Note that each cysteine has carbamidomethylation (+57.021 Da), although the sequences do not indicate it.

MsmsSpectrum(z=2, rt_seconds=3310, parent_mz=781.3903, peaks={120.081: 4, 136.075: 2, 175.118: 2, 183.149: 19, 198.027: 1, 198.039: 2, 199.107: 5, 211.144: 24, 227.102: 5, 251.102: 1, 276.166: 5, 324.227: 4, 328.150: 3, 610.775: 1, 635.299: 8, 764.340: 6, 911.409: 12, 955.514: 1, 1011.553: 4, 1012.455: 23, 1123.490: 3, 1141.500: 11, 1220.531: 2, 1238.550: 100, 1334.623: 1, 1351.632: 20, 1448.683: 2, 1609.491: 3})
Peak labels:
175.12,y(1)
276.17,y(2)
635.30,y(5)
764.34,y(6)
911.41,y(7)
1012.46,y(8)
1141.50,y(9)
1238.55,y(10)
1351.63,y(11)
1448.68,y(12)
211.14,b(2)
324.23,b(3)
1123.49,y(9)-H2O
1220.53,y(10)-H2O
610.78,y(10)-H2O^2
183.15,a(2)
199.11,internal PE-CO
227.10,internal PE
328.15,internal PET
120.08,Imm-F
Candidates, best first:
1) LPLPETFETEETR, probability 0.99
PTMs: none; Calculated mass: 1560.7672 Da; Intensity explained: 94%; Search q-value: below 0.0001; Protein's organism: Schistosoma mansoni; Observed mass: 1560.766 Da; Residues whose order the peaks leave open: T9-E11

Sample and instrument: Species sampled: Schistosoma mansoni. Recorded for this sample: material: esophageal fragment of adult worm; time: adult, 45 days after mouse infection. Proteins were digested with trypsin. The instrument used was Q Exactive HF.